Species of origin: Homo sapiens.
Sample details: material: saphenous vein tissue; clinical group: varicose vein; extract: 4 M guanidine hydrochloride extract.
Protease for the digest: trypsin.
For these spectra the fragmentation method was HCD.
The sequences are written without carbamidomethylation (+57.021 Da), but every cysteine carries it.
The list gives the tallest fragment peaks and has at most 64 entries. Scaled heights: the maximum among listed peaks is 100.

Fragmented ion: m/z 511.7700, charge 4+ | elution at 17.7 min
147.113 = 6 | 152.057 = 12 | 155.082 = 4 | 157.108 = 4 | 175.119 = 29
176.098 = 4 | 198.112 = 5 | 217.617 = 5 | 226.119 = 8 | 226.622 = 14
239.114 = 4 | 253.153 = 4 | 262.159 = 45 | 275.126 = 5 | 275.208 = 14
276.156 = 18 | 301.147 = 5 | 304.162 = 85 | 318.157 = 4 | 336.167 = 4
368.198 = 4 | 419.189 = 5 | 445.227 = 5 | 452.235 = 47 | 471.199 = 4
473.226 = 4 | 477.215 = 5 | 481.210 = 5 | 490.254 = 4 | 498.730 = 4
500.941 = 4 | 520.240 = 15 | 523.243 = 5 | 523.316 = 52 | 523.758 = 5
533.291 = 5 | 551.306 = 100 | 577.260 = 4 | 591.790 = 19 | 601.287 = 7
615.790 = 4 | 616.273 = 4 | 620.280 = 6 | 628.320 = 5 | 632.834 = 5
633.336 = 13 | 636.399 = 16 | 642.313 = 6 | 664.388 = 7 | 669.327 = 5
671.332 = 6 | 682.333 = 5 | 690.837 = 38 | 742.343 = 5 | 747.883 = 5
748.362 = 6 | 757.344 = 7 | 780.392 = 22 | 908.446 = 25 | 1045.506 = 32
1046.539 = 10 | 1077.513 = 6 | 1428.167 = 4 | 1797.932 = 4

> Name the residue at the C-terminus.
Residue: arginine (R).

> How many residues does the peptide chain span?
17 residues long.

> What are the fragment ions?
175.119 = y1 +R; 304.162 = y2 +E; 419.189 = y3 +N[Deamidated]; 520.240 = y4 +T; 780.392 = y6 +FI; 908.446 = y7 +Q; 1045.506 = y8 +H; 591.790 = y9²⁺ +H; 642.313 = y10²⁺ +T; 690.837 = y11²⁺ +P; 198.112 = b3²⁺ +RHT; 452.235 = b4 +G; 226.622 = b4²⁺; 551.306 = b5 +V; 276.156 = b5²⁺; 664.388 = b6 +I; 632.834 = b11²⁺; 157.108 = y1-H2O; 217.617 = b4-H2O²⁺; 533.291 = b5-H2O; 636.399 = a6; 239.114 = int(HT); 275.126 = int(HH); 318.157 = int(PTH-H2O); 336.167 = int(PTH); 473.226 = int(PTHH); 601.287 = int(PTHHQ)

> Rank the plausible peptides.
RHTGVIPTHHQFITN[Deamidated]ER 99%

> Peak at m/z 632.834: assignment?
The ion at m/z 632.834 is b11²⁺, corresponding to the first 11 residues (RHTGVIPTHHQ), charge 2+.

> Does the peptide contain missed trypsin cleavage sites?
1, on the C-terminal side of R1.

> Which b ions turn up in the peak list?
b3, b4, b5, b6 and b11.